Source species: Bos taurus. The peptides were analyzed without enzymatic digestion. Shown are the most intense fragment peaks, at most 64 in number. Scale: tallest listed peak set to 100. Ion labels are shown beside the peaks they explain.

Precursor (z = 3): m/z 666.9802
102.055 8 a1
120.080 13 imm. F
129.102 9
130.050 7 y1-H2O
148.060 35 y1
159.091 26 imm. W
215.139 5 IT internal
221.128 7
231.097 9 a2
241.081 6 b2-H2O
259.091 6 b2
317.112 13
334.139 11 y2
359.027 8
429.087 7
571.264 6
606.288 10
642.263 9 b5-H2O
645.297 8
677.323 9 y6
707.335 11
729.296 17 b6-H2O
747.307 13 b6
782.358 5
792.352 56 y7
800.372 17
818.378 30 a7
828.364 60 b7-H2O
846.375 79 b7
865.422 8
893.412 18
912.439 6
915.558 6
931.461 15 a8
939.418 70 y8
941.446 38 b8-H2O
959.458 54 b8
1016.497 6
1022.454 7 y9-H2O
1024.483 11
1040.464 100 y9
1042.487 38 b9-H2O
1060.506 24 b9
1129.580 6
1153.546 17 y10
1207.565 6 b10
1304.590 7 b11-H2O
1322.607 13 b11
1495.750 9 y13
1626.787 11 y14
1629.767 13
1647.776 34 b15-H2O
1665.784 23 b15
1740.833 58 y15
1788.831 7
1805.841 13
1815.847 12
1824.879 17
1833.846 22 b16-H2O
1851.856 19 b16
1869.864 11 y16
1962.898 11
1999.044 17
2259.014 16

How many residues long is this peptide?
A total of 17 residues.

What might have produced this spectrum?
EENMRSVITFDKGGTWE (0.99)

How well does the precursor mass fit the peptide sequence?
Calculation gives m/z 666.9790, hence an error of +1.7 ppm.

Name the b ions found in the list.
b2, b6, b7, b8, b9, b10, b11, b15 and b16.

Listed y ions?
y1, y2, y6, y7, y8, y9, y10, y13, y14, y15 and y16.